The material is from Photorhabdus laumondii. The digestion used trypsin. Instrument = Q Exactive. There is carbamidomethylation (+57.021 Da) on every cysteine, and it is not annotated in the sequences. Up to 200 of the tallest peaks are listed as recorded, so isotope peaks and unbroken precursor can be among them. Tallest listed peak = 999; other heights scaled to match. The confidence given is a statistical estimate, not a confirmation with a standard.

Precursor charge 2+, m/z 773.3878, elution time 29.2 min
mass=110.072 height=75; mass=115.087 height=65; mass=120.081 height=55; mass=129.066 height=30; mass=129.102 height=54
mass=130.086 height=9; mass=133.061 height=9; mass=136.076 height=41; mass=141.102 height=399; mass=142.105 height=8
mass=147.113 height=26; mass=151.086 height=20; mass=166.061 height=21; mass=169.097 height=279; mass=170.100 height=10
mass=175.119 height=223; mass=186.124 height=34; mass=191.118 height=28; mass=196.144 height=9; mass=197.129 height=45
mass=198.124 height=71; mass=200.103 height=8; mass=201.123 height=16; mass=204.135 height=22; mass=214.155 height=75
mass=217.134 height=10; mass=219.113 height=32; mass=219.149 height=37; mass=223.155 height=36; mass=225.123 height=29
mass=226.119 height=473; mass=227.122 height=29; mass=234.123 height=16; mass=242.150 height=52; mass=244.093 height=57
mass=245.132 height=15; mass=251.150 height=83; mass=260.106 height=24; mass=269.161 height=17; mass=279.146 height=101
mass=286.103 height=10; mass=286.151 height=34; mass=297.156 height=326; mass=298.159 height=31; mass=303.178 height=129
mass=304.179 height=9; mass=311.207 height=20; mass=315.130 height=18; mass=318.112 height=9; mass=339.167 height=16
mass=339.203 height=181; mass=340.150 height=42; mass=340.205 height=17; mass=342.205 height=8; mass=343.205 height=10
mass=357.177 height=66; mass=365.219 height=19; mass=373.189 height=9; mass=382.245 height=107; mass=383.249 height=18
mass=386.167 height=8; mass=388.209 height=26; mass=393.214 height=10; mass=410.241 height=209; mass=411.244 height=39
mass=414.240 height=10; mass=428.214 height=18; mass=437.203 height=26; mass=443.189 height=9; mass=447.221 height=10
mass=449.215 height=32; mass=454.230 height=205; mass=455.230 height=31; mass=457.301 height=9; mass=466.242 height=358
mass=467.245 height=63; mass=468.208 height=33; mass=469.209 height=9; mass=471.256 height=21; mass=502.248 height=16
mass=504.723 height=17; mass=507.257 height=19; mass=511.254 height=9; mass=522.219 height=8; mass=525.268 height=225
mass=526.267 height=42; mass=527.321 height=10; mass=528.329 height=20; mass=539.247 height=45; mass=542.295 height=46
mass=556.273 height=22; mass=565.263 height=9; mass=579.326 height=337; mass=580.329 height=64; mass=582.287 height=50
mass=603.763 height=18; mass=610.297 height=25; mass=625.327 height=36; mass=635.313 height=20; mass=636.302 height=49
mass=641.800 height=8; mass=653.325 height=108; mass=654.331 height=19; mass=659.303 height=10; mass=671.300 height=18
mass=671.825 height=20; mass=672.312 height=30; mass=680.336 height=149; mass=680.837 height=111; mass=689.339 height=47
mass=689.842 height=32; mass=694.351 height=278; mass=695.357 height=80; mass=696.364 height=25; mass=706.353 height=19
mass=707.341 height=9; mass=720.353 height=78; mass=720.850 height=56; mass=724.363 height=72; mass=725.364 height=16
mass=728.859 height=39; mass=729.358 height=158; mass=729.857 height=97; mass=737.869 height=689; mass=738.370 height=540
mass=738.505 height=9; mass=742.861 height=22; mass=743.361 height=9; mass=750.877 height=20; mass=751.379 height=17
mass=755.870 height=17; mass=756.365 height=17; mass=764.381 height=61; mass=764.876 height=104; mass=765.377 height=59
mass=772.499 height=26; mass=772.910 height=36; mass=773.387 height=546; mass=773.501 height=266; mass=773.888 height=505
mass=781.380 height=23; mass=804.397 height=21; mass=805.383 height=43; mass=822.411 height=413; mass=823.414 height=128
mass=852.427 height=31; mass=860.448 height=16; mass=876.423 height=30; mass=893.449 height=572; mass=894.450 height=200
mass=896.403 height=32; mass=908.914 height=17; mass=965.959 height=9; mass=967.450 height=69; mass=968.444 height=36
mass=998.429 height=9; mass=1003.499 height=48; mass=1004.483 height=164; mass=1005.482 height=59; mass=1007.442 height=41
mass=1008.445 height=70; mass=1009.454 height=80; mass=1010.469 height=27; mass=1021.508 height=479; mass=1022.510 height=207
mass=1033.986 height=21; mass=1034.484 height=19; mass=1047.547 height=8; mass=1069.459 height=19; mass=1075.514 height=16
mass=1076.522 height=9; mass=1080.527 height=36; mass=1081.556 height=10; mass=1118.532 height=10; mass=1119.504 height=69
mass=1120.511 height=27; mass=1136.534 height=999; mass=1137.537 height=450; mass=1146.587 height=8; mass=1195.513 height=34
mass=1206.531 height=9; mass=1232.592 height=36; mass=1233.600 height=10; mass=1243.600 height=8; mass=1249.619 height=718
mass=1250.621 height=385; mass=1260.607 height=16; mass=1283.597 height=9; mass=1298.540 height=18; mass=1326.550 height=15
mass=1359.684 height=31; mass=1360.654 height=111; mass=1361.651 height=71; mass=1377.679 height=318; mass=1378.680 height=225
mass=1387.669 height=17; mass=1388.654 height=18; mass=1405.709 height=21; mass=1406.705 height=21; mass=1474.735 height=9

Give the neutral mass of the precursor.
The expression (m/z − 1.00728) × 2 evaluates to 1544.761 Da.

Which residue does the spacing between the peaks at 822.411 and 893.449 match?
The gap is 71.038, which matches alanine (A), residue mass 71.037.

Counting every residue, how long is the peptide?
The peptide is 13 residues long.

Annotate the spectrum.
136.076: Y immonium
141.102: a2
142.105: a2 isotope
151.086: b2-H2O
169.097: b2
170.100: b2 isotope
175.119: y1
198.124: internal PQ-CO
200.103: internal QA
214.155: internal QL-CO
226.119: internal PQ
227.122: internal PQ isotope
242.150: internal QL
244.093: internal DQ
269.161: a3
279.146: b3-H2O
286.151: y2-NH3
297.156: b3
298.159: b3 isotope
303.178: y2
304.179: y2 isotope
315.130: internal DQA
339.203: internal PQL
340.205: internal PQL isotope
357.177: internal QLD
382.245: a4
383.249: a4 isotope
393.214: b4-NH3
410.241: b4
411.244: b4 isotope
428.214: internal LDQA
443.189: internal DQAQ
449.215: y3-NH3
454.230: internal PQLD
455.230: internal PQLD isotope
466.242: y3
467.245: y3 isotope
502.248: y8-H2O 2+
507.257: b5-H2O
511.254: y8 2+
525.268: b5
526.267: b5 isotope
579.326: y4
580.329: y4 isotope
582.287: internal PQLDQ
625.327: a6
635.313: b6-H2O
636.302: b6-NH3
653.325: b6
654.331: b6 isotope
680.336: y11-H2O 2+
680.837: y11-H2O 2+ isotope
689.339: y11 2+
689.842: y11 2+ isotope
694.351: y5
695.357: y5 isotope
696.364: a7
706.353: b7-H2O
707.341: b7-NH3
724.363: b7
725.364: b7 isotope
728.859: y12-H2O 2+
729.358: y12-NH3 2+
729.857: y12-NH3 2+ isotope
737.869: y12 2+
738.370: y12 2+ isotope
764.381: p-H2O 2+
764.876: p-NH3 2+
765.377: p-NH3 2+ isotope
773.387: p 2+
773.888: p 2+ isotope
804.397: y6-H2O
805.383: y6-NH3
822.411: y6
823.414: y6 isotope
852.427: b8
876.423: y7-NH3
893.449: y7
894.450: y7 isotope
967.450: b9
968.444: b9 isotope
1003.499: y8-H2O
1004.483: y8-NH3
1005.482: y8-NH3 isotope
1021.508: y8
1022.510: y8 isotope
1080.527: b10
1118.532: y9-H2O
1119.504: y9-NH3
1120.511: y9-NH3 isotope
1136.534: y9
1137.537: y9 isotope
1232.592: y10-NH3
1233.600: y10-NH3 isotope
1243.600: b11
1249.619: y10
1250.621: y10 isotope
1360.654: y11-NH3
1361.651: y11-NH3 isotope
1377.679: y11
1378.680: y11 isotope
1474.735: y12

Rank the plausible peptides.
APQLDQAQDIYQR (confidence 99%)

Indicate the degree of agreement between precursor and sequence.
Expected m/z 773.3864; deviation +1.8 ppm.

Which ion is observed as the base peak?
The peak at m/z 1136.534 comes from y9, that is, the last 9 residues (DQAQDIYQR), charge 1+.

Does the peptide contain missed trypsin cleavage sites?
There are none.

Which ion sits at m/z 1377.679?
Identity of m/z 1377.679: y11 - the last 11 residues (QLDQAQDIYQR), charge 1+.